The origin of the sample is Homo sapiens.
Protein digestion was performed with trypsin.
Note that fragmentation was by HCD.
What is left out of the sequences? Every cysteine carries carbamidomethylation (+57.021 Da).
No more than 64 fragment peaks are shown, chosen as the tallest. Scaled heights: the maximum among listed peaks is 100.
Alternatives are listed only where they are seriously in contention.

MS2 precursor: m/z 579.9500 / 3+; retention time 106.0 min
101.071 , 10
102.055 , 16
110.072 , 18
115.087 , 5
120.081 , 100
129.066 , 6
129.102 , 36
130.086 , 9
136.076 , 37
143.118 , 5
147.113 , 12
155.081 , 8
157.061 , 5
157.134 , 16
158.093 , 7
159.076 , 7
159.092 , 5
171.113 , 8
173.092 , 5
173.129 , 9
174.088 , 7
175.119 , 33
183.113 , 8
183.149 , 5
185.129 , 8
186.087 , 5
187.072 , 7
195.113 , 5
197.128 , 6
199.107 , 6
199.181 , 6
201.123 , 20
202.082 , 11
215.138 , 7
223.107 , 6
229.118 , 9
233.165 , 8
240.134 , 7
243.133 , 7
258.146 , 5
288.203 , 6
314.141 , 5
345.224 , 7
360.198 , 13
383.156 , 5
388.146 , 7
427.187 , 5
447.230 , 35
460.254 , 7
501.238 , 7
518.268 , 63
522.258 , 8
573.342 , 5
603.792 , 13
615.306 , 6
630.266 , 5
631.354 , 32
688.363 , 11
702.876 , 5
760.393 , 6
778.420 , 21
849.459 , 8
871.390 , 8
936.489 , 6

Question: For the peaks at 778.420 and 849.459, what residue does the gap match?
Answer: Peak-to-peak difference 71.039; matches alanine (A), residue mass 71.037.

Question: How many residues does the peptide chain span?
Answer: The peptide has 17 residues.

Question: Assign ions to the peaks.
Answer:
175.12: y1 +R
360.20: y3 +GQ
447.23: y4 +S
518.27: y5 +A
631.35: y6 +L
778.42: y7 +F
849.46: y8 +A
936.49: y9 +S
202.08: b2 +NS
388.15: b4 +GE
630.27: b6 +LE
158.09: y1-NH3
174.09: a2
155.08: internal-AT-H2O
157.13: internal-LA-CO
159.08: internal-SA
173.09: internal-AT
185.13: internal-LA
186.09: internal-GQ
187.07: internal-GE
215.14: internal-EL-CO
243.13: internal-EL
101.07: Q immonium
102.06: E immonium
120.08: F immonium

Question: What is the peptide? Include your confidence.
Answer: {"NSGELEATSAFLASGQR": 0.99}

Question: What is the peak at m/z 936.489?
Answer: It is y9 at m/z 936.489: the last 9 residues (SAFLASGQR), charge 1+.

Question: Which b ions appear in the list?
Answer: b2, b4 and b6.